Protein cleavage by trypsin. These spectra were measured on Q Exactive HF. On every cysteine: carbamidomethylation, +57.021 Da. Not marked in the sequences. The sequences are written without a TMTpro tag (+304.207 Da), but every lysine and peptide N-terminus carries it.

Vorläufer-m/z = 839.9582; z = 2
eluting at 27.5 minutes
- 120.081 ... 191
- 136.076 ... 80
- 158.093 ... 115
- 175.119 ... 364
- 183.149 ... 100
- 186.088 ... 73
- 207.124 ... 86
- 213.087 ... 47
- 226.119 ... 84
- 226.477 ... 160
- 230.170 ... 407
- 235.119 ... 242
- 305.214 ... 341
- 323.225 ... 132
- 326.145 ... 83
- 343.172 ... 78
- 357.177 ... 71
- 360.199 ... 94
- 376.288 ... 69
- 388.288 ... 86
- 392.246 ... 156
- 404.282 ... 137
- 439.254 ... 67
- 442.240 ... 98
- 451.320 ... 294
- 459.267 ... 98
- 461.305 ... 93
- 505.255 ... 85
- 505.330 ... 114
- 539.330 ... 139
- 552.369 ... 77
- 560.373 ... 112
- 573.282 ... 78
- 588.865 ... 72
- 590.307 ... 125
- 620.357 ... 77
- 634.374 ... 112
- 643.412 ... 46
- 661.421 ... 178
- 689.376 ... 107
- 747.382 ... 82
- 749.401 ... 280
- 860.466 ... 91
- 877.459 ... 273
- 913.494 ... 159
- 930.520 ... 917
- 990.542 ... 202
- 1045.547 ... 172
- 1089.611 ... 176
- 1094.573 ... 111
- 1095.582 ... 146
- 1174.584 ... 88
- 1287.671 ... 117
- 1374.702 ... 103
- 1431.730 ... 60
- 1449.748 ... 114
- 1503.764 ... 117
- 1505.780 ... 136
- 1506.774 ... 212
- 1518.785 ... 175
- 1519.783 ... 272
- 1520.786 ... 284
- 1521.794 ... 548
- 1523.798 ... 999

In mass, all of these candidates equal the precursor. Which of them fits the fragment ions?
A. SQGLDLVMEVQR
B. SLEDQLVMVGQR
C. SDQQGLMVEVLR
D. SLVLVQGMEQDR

B, i.e. SLEDQLVMVGQR. Number of matched b and y ions: 3 for A, 16 for B, 3 for C and 5 for D.

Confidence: almost certain
Annotation: y1 +R (175.12) | y3 +GQ (360.20) | y4 +V (459.27) | y5 +M (590.31) | y6 +V (689.38) | y8 +QL (930.52) | y9 +D (1045.55) | y10 +E (1174.58) | y11 +L (1287.67) | b1 +S (392.25) | b2 +L (505.33) | b3 +E (634.37) | b4 +D (749.40) | b5 +Q (877.46) | b6 +L (990.54) | b7 +V (1089.61) | y1-NH3 (158.09) | y3-NH3 (343.17) | y4-NH3 (442.24) | y5-NH3 (573.28) | y8-NH3 (913.49) | internal DQL (357.18) | cleaved tag (305.21)